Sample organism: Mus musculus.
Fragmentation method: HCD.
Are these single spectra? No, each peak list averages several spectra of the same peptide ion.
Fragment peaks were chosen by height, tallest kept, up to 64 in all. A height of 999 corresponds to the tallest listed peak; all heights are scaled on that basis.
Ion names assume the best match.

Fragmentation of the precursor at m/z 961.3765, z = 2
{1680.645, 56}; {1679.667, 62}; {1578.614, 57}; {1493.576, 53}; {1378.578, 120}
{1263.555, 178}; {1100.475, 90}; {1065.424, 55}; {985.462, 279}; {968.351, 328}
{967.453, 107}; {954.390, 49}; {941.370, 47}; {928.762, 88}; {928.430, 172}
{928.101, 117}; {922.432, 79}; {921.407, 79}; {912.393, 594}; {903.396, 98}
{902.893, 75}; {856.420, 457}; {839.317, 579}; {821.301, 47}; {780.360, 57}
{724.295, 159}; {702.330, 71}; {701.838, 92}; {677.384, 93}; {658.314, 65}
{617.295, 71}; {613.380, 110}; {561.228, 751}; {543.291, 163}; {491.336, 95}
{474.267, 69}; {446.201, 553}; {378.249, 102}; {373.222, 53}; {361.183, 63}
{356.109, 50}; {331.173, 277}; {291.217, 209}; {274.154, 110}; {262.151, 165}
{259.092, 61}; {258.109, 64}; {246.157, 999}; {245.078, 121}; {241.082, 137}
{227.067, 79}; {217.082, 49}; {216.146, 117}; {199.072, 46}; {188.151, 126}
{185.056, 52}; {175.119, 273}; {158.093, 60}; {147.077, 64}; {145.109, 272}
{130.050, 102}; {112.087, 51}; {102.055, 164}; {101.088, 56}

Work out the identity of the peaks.
m/z 175.119: y1
m/z 246.157: y2
m/z 361.183: y3
m/z 474.267: y4
m/z 954.390: y8
m/z 216.146: b1
m/z 331.173: b2
m/z 446.201: b3
m/z 561.228: b4
m/z 724.295: b5
m/z 839.317: b6
m/z 968.351: b7
m/z 1065.424: b8
m/z 158.093: y1-NH3
m/z 543.291: y5-H3PO4
m/z 658.314: y6-H3PO4
m/z 856.420: y8-H3PO4
m/z 985.462: y9-H3PO4
m/z 1100.475: y10-H3PO4
m/z 1263.555: y11-H3PO4
m/z 1378.578: y12-H3PO4
m/z 821.301: b6-H2O
m/z 1578.614: b13-H3PO4
m/z 188.151: a1
m/z 912.393: parent-H3PO4^2
m/z 199.072: TD-H2O internal
m/z 217.082: TD internal
m/z 227.067: DE-H2O internal
m/z 245.078: DE internal
m/z 102.055: immonium E
m/z 112.087: immonium R-NH3
m/z 145.109: intact tag

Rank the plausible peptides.
#1 [+144.1021]-ADDDYDEPTDS[+79.9663]LDAR [0.99]